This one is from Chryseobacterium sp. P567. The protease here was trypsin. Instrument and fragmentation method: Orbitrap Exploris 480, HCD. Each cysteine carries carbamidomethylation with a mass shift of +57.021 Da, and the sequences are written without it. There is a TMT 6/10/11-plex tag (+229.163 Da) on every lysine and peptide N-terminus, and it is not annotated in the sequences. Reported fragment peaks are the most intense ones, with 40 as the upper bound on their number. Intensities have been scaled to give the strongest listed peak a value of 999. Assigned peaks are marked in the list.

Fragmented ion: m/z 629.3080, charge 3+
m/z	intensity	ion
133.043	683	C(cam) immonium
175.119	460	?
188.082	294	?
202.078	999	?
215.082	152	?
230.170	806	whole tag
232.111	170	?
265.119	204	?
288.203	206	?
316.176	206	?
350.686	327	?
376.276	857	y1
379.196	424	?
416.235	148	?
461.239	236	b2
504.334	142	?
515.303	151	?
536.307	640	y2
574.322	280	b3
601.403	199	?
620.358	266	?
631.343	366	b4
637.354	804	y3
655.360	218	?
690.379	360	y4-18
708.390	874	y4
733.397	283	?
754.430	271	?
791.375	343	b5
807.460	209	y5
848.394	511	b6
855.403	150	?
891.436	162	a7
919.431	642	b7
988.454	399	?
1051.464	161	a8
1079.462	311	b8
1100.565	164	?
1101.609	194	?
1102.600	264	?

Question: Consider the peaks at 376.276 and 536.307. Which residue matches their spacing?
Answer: Peak-to-peak difference 160.031; matches cysteine (C) with carbamidomethylation, residue mass 160.031.

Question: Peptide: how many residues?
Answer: Residue count: 13.

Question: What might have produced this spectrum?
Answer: ACIGCGACVATCK [99%]

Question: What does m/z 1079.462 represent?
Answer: Ion b8 is the peak at m/z 1079.462: the first 8 residues (ACIGCGAC), charge 1+.

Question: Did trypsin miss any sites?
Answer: None.

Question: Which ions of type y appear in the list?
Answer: y1, y2, y3, y4 and y5.